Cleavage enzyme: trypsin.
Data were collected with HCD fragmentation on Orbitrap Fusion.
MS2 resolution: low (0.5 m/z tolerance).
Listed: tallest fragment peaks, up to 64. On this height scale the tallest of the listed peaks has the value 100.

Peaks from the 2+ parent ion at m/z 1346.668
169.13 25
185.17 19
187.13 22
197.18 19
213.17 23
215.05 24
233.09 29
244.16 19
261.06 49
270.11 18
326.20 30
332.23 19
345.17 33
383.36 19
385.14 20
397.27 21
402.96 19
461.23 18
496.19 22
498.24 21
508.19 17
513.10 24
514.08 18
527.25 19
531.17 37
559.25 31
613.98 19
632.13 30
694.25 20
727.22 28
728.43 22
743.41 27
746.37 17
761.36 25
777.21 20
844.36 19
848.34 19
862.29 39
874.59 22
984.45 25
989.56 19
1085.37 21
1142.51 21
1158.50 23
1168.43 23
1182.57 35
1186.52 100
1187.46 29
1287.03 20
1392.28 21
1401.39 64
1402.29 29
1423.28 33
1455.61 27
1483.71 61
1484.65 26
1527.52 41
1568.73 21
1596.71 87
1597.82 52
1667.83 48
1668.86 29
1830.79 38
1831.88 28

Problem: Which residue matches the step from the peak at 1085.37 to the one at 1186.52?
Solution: The interval measures 101.15 and matches threonine (T), residue mass 101.05.

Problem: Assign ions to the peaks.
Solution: 332.23 is y3 | 461.23 is y4 | 761.36 is y7 | 862.29 is y8 | 213.17 is b2 | 527.25 is b5 | 984.45 is b9 | 1085.37 is b10 | 1186.52 is b11 | 1483.71 is b14 | 1596.71 is b15 | 1667.83 is b16 | 1830.79 is b17 | 844.36 is y8-H2O | 1168.43 is b11-H2O | 185.17 is a2 | 1158.50 is a11 | 1568.73 is a15 | 1187.46 is b11 iso1 | 1484.65 is b14 iso1 | 1597.82 is b15 iso1 | 1668.86 is b16 iso1 | 1831.88 is b17 iso1

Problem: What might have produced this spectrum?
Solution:
#1 VLENAEGDRTTPSIIAYTQDGETLV: 0.99